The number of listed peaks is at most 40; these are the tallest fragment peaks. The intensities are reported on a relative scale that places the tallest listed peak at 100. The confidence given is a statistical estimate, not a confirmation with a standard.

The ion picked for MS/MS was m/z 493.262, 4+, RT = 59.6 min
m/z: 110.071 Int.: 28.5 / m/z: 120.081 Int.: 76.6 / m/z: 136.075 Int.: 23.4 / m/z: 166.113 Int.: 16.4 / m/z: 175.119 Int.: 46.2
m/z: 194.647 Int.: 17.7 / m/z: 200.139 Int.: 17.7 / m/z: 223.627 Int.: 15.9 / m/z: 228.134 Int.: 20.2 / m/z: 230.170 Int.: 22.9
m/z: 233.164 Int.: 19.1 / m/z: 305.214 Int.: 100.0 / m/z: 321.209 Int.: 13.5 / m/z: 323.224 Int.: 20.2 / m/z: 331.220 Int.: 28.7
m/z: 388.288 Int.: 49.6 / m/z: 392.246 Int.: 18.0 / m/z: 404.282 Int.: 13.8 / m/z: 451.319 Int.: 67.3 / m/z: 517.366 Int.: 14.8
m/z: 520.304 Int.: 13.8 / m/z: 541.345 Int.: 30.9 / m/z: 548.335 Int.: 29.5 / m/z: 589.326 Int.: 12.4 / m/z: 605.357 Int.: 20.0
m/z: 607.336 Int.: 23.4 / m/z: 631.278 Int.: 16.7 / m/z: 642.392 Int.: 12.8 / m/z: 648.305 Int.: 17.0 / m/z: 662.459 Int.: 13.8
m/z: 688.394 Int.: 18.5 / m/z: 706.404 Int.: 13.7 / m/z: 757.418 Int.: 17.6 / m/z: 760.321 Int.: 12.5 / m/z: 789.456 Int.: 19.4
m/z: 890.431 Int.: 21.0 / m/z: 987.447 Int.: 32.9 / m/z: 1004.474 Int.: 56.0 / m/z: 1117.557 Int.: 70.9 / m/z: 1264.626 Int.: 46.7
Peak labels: 305.214 (intact tag); 120.081 (imm(F)); 1117.557 (y9+); 1004.474 (y8+); 1264.626 (y10+); 175.119 (y1+); 987.447 (y8-NH3+); 548.335 (b2+); 331.220 (y2+); 890.431 (y7+); 228.134 (int LN); 605.357 (b3+); 688.394 (b4-H2O+); 200.139 (int LN-CO); 648.305 (y5+); 631.278 (y5-NH3+); 166.113 (y2++); 223.627 (y3++); 706.404 (b4+); 760.321 (y6-NH3+)
Top hit: [TMTpro]-KDGTFLNLESDDRR, 85%; K[TMTpro]DGTFLNLESDDRR, 10%
Mods: a TMTpro tag on the N-terminus
Monoisotopic mass: 1969.0190 Da
Protein's organism: Mus musculus
Measured neutral mass: 1969.019 Da
Order not shown by the fragments: K1-D2, L8-E9, S10-D11

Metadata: Species: Mus musculus. Sample details: material: chondrocytes; extract: total protein (unenriched); fraction: 09. The peptides come from proteins digested with trypsin. Source instrument: Orbitrap Fusion Lumos.